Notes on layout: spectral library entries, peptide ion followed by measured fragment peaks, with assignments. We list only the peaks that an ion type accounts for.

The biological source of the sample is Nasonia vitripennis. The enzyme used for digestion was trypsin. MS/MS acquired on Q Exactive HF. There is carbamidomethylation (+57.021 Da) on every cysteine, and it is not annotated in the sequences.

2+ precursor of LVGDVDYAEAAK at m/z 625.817
x=129.102 | intensity=7 | id=y1-H2O
x=130.086 | intensity=1 | id=y1-NH3
x=136.075 | intensity=6 | id=imm Y
x=147.112 | intensity=4 | id=y1
x=157.097 | intensity=1 | id=int. VG
x=185.164 | intensity=100 | id=a2
x=213.159 | intensity=30 | id=b2
x=218.149 | intensity=4 | id=y2
x=270.180 | intensity=4 | id=b3
x=272.123 | intensity=7 | id=int. VGD
x=289.187 | intensity=5 | id=y3
x=385.208 | intensity=6 | id=b4
x=387.150 | intensity=1 | id=int. GDVD
x=400.216 | intensity=1 | id=y4-H2O
x=418.229 | intensity=6 | id=y4
x=479.173 | intensity=1 | id=int. DYAE
x=489.264 | intensity=5 | id=y5
x=652.328 | intensity=10 | id=y6
x=767.356 | intensity=15 | id=y7
x=866.423 | intensity=11 | id=y8
x=981.451 | intensity=5 | id=y9
x=1020.451 | intensity=1 | id=y10-H2O
x=1038.471 | intensity=68 | id=y10
x=1137.548 | intensity=5 | id=y11
Confidence: very high, 99%

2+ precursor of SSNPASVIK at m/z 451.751
x=70.066 | intensity=5 | id=imm P
x=72.081 | intensity=24 | id=imm V
x=84.081 | intensity=12 | id=imm K-NH3
x=86.097 | intensity=100 | id=imm L/I
x=87.056 | intensity=40 | id=imm N
x=129.102 | intensity=21 | id=y1-H2O
x=130.086 | intensity=9 | id=y1-NH3
x=147.076 | intensity=18 | id=a2
x=147.113 | intensity=15 | id=y1
x=157.060 | intensity=2 | id=b2-H2O
x=175.071 | intensity=13 | id=b2
x=202.082 | intensity=2 | id=int. SN
x=215.139 | intensity=2 | id=y4-NH3++
x=260.197 | intensity=7 | id=y2
x=271.104 | intensity=2 | id=b3-H2O
x=307.696 | intensity=10 | id=y6++
x=355.198 | intensity=9 | id=int. PASV
x=359.268 | intensity=2 | id=y3
x=446.297 | intensity=5 | id=y4
x=468.279 | intensity=4 | id=int. PASVI
x=517.334 | intensity=2 | id=y5
x=614.387 | intensity=37 | id=y6
x=728.423 | intensity=6 | id=y7
Confidence: very high, 99%